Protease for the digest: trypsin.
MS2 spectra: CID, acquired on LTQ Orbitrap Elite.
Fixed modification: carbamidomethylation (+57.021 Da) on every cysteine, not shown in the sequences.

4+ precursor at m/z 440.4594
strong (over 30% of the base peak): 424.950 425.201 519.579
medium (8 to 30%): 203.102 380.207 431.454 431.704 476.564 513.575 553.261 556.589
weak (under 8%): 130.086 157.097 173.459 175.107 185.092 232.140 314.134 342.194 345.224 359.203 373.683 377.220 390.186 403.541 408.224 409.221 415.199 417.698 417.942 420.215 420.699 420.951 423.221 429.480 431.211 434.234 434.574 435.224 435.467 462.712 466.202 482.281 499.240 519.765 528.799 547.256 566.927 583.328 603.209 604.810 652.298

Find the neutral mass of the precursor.
The calculation (m/z − 1.00728) × 4 returns 1757.808 Da.

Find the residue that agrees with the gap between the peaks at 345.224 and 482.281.
The gap is 137.057, which matches histidine (H), residue mass 137.059.

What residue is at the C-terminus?
R, that is, arginine.

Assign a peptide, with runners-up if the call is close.
* TTECENRDAVTHIGR (confidence 0.99)

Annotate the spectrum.
- 175.11: a2
- 185.09: b2-H2O
- 203.10: b2
- 232.14: y2
- 314.13: b3-H2O
- 342.19: y9^3
- 345.22: y3
- 377.22: y7^2
- 380.21: y10^3
- 409.22: AVTH internal
- 415.20: y14^4
- 423.22: y11^3
- 476.56: y12^3
- 482.28: y4
- 519.58: y13^3
- 553.26: y14^3
- 583.33: y5
- 603.21: b5-H2O